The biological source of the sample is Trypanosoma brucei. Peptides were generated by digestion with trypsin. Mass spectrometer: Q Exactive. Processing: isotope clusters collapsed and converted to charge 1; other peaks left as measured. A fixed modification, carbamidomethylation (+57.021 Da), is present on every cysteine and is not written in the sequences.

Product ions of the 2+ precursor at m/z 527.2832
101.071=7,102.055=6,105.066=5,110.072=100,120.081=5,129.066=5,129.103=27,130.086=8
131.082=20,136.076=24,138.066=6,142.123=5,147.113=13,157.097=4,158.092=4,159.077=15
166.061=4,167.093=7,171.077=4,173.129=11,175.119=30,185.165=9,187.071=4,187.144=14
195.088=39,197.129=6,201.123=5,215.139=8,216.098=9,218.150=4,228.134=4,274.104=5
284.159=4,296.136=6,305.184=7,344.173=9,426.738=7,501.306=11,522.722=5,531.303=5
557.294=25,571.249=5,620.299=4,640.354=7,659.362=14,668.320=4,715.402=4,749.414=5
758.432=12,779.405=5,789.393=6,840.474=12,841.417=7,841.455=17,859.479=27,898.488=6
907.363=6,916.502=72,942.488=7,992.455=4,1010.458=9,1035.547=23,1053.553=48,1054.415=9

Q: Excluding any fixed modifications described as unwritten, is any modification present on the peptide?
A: The answer is no.

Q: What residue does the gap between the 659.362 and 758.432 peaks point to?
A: A residue mass of 99.068, that of valine (V), matches the observed gap of 99.070.

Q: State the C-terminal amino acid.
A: R, arginine.

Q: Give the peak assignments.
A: Imm-Q 101.071 | Imm-H 110.072 | int(GT-CO) 131.082 | y1-NH3 158.092 | int(GT) 159.077 | a2 167.093 | int(TV-CO) 173.129 | y1 175.119 | b2 195.088 | int(TV) 201.123 | int(VQ) 228.134 | b3 296.136 | y2-NH3 344.173 | y4 531.303 | y5 659.362 | y6 758.432 | y7 859.479 | y8-H2O 898.488 | y8 916.502

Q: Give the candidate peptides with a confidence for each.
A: HGTVQAVWR
How sure: firm